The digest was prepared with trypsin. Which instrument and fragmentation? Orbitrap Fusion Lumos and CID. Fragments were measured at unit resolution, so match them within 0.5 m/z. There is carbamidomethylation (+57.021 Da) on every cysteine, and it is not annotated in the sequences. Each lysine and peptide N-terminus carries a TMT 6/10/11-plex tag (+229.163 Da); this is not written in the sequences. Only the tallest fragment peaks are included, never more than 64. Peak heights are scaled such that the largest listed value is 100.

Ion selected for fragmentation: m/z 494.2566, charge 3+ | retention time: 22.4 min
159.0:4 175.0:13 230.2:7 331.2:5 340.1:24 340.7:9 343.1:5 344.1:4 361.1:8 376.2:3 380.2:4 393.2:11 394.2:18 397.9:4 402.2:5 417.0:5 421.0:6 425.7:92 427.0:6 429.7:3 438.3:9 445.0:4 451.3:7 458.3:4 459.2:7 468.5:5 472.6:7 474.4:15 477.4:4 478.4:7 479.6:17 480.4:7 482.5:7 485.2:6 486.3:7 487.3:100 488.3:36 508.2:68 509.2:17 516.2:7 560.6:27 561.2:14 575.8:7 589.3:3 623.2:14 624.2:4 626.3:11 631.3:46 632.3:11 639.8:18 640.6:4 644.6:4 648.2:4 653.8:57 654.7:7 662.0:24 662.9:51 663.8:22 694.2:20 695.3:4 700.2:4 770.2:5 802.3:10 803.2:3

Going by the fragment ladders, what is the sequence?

Given a precursor m/z of 494.2566 and a charge of 3+, the neutral mass equals 1479.748 Da.

Reading the y ions from the C-terminus, with water plus a proton (19.018) as the start:
y1 175.0: +156.0 = R
y2 361.1: +186.1 = W
y3 508.2: +147.1 = F
y4 623.2: +115.0 = D
y5 694.2: +71.0 = A
MH+ - last y ion: 786.6 = an unresolved gap

b series, N-terminal residue first, counted from a proton (1.007):
b1 331.2: +330.2 = T with the terminal +229.16
b2 402.2: +71.0 = A
b3 459.2: +57.0 = G
b4 516.2: +57.0 = G
b5 631.3: +115.1 = D

Given the precursor mass, the b ion at 631.3 and the y ion at 694.2 break bonds that are 156.3 apart: R

The peptide TAGGDRADFWR is the match, with a theoretical mass of 1479.742 Da.

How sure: firm
Peak identities: 159.0 W immonium; 175.0 y1; 331.2 b1; 343.1 y2-H2O; 361.1 y2; 394.2 b6++; 402.2 b2; 425.7 y6++; 429.7 b7++; 459.2 b3; 487.3 b8++; 508.2 y3; 509.2 y3 isotope; 516.2 b4; 560.6 b9++; 575.8 y10++; 623.2 y4; 624.2 y4 isotope; 631.3 b5; 632.3 b5 isotope; 653.8 b10++; 694.2 y5; 695.3 y5 isotope